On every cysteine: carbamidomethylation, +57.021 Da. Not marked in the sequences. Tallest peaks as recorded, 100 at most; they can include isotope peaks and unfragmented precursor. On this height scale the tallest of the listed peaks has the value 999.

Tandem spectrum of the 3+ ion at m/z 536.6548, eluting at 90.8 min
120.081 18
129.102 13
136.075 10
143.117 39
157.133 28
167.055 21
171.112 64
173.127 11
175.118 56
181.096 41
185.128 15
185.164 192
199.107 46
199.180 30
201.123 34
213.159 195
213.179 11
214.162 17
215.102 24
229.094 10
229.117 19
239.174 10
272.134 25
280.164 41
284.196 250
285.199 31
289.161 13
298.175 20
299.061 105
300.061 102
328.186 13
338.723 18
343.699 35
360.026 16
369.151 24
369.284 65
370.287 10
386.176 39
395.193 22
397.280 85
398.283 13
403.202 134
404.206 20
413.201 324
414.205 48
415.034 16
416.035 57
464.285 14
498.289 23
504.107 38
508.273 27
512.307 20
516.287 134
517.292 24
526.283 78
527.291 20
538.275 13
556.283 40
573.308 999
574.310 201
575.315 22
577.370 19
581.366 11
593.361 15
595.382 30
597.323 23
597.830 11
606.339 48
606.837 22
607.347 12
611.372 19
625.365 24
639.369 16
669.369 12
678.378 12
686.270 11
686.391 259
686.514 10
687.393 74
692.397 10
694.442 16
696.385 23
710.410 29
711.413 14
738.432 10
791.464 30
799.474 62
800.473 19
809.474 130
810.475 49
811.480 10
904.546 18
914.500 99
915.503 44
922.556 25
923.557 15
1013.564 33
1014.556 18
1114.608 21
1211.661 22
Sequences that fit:
* VLALPTVDLIGINNR, probability 99%
PTMs: none
Explained intensity: 84%
Order not fixed by the main ion series: V1-L2
Peak labels:
ion	m/z
y5	573.31
int(PTVD)	413.20
y6	686.39
b3	284.20
y5+i	574.31
b2	213.16
a2	185.16
y3	403.20
y4	516.29
b8	809.47
y8	914.50
b4	397.28
int(PTVDL)	526.28
y6+i	687.39
a4	369.28
int(IG)	171.11
y7	799.47
y1	175.12
b8+i	810.48
int(PTVD)+i	414.21
y11^2	606.34
int(PT)	199.11
y8+i	915.50
int(PT-H2O)	181.10
int(PTV-H2O)	280.16
y5-NH3	556.28
int(IG-CO)	143.12
y3-NH3	386.18
y6^2	343.70
int(TV)	201.12
y9	1013.56
b3+i	285.20
b8-H2O	791.46
b6	595.38
int(LA-CO)	157.13
b9	922.56
y2-NH3	272.13
y4+i	517.29
int(VD)	215.10
y11^2+i	606.84
y11	1211.66
y5+2i	575.32
y10	1114.61
int(PTVDL)+i	527.29
int(PTV)	298.18
y3+i	404.21
int(DL)	229.12
y7+i	800.47
b6-H2O	577.37
b9-H2O	904.55
b2+i	214.16
int(PTVDLI)	639.37
b7	694.44
b9+i	923.56
int(LA)	185.13
y2	289.16
int(VDL)	328.19
b4+i	398.28
y6-NH3	669.37
int(TV-CO)	173.13
b8+2i	811.48
a4+i	370.29
int(NN)	229.09

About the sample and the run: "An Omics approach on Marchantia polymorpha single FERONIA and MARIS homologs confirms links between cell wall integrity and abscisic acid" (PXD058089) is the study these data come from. Species: Marchantia polymorpha. The sample: run type: fraction series; material: thallus with rhizoids; pooled conditions: Tak-1, Tak-2, Mpfer-1, Mpmri-1; extract: strong cation exchange fractionation; fraction: SCX fraction 7. Proteins were cut into peptides with trypsin. Fragment spectra were generated by HCD and measured on Q Exactive Plus.